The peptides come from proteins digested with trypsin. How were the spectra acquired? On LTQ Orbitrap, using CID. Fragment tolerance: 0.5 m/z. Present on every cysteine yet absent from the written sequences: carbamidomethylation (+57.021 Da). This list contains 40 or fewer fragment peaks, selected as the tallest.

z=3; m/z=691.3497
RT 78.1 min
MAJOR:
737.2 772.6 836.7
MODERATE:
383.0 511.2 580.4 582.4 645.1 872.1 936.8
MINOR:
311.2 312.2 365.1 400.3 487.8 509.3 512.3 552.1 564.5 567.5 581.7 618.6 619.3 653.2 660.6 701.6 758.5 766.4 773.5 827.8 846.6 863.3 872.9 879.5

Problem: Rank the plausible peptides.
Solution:
1. EAEAQAALEANSEGSLTRPK: 99%

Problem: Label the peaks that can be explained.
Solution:
* 312.2 = b3-H2O
* 511.2 = b5-H2O
* 512.3 = b5-H2O 13C
* 580.4 = y11(2+)
* 581.7 = y17(3+)
* 582.4 = b6-H2O
* 645.1 = y12(2+)
* 653.2 = b7-H2O
* 737.2 = y14(2+)
* 772.6 = y15(2+)
* 836.7 = y16(2+)
* 872.1 = y17(2+)
* 936.8 = y18(2+)

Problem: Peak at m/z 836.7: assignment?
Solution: m/z 836.7 represents y16(2+), namely the last 16 residues (QAALEANSEGSLTRPK), charge 2+.

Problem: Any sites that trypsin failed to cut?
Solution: Missed sites: 0.